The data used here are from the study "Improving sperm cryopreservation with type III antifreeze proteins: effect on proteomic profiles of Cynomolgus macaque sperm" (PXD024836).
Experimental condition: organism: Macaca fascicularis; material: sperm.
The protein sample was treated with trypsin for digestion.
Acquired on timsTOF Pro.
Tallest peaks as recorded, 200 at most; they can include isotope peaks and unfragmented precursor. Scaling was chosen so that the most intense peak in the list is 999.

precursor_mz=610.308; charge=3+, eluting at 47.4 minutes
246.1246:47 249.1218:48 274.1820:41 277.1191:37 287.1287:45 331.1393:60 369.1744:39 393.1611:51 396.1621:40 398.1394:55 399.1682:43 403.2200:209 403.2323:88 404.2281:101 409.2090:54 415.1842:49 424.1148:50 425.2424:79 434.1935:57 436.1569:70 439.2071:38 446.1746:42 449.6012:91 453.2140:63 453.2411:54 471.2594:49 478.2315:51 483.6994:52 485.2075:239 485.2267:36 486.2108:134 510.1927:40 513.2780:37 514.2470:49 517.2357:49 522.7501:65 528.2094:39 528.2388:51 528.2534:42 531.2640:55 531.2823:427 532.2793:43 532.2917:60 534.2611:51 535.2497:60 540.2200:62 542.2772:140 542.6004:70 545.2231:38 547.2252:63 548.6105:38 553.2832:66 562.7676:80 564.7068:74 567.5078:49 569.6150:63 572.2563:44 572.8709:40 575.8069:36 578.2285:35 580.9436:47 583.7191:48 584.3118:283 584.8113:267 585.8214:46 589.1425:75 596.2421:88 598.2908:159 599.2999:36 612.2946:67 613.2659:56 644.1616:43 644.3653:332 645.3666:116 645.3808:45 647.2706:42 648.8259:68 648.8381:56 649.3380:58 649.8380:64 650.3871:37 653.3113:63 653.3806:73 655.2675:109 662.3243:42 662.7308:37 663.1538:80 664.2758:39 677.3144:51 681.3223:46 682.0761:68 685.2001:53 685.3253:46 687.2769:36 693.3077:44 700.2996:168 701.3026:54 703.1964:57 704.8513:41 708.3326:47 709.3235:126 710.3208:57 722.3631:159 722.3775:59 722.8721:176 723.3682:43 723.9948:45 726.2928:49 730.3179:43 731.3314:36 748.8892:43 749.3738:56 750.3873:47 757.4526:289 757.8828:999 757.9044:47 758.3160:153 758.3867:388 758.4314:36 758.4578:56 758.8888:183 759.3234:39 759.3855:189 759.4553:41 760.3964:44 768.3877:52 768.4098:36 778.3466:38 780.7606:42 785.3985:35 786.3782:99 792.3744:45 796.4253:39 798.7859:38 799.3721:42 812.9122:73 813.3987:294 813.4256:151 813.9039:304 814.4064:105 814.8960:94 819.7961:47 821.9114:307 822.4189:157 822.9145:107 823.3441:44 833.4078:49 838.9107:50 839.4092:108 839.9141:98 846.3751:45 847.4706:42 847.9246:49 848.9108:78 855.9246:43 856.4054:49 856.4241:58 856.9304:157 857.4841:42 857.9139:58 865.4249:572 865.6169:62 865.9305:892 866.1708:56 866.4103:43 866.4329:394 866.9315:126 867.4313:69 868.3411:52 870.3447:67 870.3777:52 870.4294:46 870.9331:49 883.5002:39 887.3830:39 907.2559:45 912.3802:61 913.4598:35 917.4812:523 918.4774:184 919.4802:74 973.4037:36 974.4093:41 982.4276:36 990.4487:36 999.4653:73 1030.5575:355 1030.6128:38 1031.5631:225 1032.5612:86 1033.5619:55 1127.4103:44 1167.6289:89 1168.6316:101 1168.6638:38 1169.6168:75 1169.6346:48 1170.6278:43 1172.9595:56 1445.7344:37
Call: VSQAFEHLC[+57.0215]LLQEVR, 0.99
Neutral mass: 1827.902 Da
Assigned peaks: 274.1820 -> y2; 369.1744 -> b4-NH3; 403.2323 -> y3; 485.2075 -> int AFEH; 486.2108 -> int AFEH 13C; 513.2780 -> y4-H2O; 528.2388 -> b9-NH3^2; 531.2823 -> y4; 540.2200 -> int EHLC[+57.0215]; 575.8069 -> y9-NH3^2; 584.3118 -> y9^2; 584.8113 -> y9^2 13C; 644.3653 -> y5; 645.3666 -> y5 13C; 648.8381 -> y10^2; 649.3380 -> y10^2 13C; 649.8380 -> b11^2; 704.8513 -> b12-H2O^2; 722.3775 -> y11^2; 748.8892 -> y12-H2O^2; 749.3738 -> y12-NH3^2; 757.4526 -> y6; 757.8828 -> y12^2; 758.3867 -> y12^2 13C; 758.8888 -> y12^2 13C2; 759.3855 -> y12^2 13C3; 799.3721 -> b7; 812.9122 -> y13-H2O^2; 813.3987 -> y13-NH3^2; 813.9039 -> y13-NH3^2 13C; 814.4064 -> y13-NH3^2 13C2; 821.9114 -> y13^2; 822.4189 -> y13^2 13C; 822.9145 -> y13^2 13C2; 856.4241 -> y14-H2O^2; 856.9304 -> y14-NH3^2; 865.4249 -> y14^2; 865.9305 -> y14^2 13C; 866.4329 -> y14^2 13C2; 866.9315 -> y14^2 13C3; 917.4812 -> y7; 918.4774 -> y7 13C; 919.4802 -> y7 13C2; 1030.5575 -> y8; 1031.5631 -> y8 13C; 1032.5612 -> y8 13C2; 1033.5619 -> y8 13C3; 1167.6289 -> y9; 1168.6316 -> y9 13C; 1169.6346 -> y9 13C2; 1170.6278 -> y9 13C3